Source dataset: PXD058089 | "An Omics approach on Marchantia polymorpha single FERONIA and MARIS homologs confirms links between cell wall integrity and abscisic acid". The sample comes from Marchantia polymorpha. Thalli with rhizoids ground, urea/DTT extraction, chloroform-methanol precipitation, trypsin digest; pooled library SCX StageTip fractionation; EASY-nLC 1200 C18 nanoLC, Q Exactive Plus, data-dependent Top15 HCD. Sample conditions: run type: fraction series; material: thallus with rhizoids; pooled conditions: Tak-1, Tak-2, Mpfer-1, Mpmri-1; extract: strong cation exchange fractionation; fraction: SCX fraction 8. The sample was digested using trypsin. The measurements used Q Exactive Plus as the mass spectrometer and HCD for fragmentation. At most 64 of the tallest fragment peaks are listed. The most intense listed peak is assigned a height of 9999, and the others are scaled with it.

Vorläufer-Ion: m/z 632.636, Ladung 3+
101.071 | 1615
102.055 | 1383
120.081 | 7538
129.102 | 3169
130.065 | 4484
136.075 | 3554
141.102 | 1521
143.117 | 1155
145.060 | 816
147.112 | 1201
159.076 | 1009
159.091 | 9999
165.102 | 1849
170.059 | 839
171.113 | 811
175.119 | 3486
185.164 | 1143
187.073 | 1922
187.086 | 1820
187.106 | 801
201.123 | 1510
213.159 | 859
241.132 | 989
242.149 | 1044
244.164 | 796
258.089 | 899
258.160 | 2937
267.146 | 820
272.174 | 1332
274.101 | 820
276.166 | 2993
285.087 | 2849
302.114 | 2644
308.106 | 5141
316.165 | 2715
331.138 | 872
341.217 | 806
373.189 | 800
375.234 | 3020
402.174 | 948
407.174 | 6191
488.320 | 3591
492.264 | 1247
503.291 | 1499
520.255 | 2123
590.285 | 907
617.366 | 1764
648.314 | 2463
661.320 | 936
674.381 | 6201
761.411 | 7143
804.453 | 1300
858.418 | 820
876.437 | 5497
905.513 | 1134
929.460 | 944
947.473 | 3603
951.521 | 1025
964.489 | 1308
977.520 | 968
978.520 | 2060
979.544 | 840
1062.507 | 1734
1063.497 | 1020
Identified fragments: y1 +R 175.119; y2 +T 276.166; y3 +V 375.234; y4 +L 488.320; y5 +E 617.366; y6 +G 674.381; y7 +S 761.411; y8 +D 876.437; y9 +A 947.473; y10 +D 1062.507; b2 +FC(cam) 308.106; b3 +V 407.174; b4 +L 520.255; b5 +Q 648.314; y2-H2O 258.160; y8-H2O 858.418; y9-H2O 929.460; a4 492.264; internal-SG 145.060; internal-DA-CO 159.076; internal-VL-CO 185.164; internal-DA 187.073; internal-VT 201.123; internal-VL 213.159; internal-LQ 242.149; internal-ADS 274.101; internal-WD 302.114; internal-VLQ 341.217; internal-C(cam)VL 373.189; immonium Q 101.071; immonium E 102.055; immonium F 120.081; immonium W 159.091
ID: FC(cam)VLQWDADSGELVTR 99%
PTMs: carbamidomethylation on C2; Intensity explained: 67%; Bonds covered: 14 of 15; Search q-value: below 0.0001; Neutral mass: 1894.886 Da; Order taken from the database: F1-C2